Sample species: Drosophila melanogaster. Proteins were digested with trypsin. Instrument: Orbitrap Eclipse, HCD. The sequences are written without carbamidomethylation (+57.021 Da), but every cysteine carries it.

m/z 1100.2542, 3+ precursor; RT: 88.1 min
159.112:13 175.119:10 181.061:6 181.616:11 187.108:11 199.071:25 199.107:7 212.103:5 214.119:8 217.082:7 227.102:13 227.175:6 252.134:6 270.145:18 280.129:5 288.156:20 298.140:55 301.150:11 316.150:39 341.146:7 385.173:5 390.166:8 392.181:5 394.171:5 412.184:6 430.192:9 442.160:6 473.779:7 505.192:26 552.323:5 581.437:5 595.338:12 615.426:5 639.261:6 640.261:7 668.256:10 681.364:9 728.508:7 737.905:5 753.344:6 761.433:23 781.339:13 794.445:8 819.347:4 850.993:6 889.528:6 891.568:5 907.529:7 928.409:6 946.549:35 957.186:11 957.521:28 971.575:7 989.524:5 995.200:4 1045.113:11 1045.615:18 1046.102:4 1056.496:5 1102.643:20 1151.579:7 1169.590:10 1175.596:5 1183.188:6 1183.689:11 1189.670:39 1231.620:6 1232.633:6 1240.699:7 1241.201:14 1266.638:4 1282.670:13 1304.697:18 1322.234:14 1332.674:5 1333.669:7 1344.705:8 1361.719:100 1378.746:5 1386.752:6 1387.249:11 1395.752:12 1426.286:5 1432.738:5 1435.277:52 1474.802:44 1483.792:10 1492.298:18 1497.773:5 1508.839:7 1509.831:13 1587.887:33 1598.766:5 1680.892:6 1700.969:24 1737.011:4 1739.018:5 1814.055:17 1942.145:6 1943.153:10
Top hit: (+42.01)-SSVNPEYDYLFKLLLIGDSGVGKSCLLLR
Probability: 0.99
Chemical formula: C150H240N36O45S | Mass error: +2.7 ppm | Matched intensity: 77% | Bonds covered: 22 of 28 | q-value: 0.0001 | Protein: FI01544p (Rab1, O18332) | Residues: 2-30 | Organism: Drosophila melanogaster | Measured neutral mass: 3297.741 Da
Interpreted peaks:
internal-SV-CO	159.112
y1	175.119
internal-SV	187.108
b2-H2O	199.071
internal-PE-CO	199.107
internal-NP	212.103
internal-VN	214.119
b2	217.082
internal-PE	227.102
internal-LL	227.175
a3	288.156
b3-H2O	298.140
internal-SVN	301.150
b3	316.150
internal-NPE	341.146
internal-PEY	390.166
internal-DYL	392.181
b4-H2O	412.184
b4	430.192
internal-YDY	442.160
y8^2	473.779
internal-PEYD	505.192
y11^2	595.338
b6-NH3	639.261
internal-PEYDY	668.256
y13^2	681.364
y14^2	737.905
y6	761.433
internal-PEYDYL	781.339
y15^2	794.445
b7	819.347
y16^2	850.993
y7	889.528
y17^2	907.529
y8	946.549
y18^2	971.575
y26^3	995.200
y19^2	1045.113
y9	1045.615
y10	1102.643
y21^2	1183.188
y21^2 M+1	1183.689
y11	1189.670
y22^2	1240.699
y22^2 M+1	1241.201
y12	1304.697
y23^2	1322.234
y13	1361.719
y24^2	1386.752
y24^2 M+1	1387.249
y25^2	1435.277
y14	1474.802
y26-NH3^2	1483.792
y26^2	1492.298
b27-NH3^2	1497.773
y15	1587.887
b13	1598.766
y16	1700.969
y17	1814.055
y18	1942.145
y18 M+1	1943.153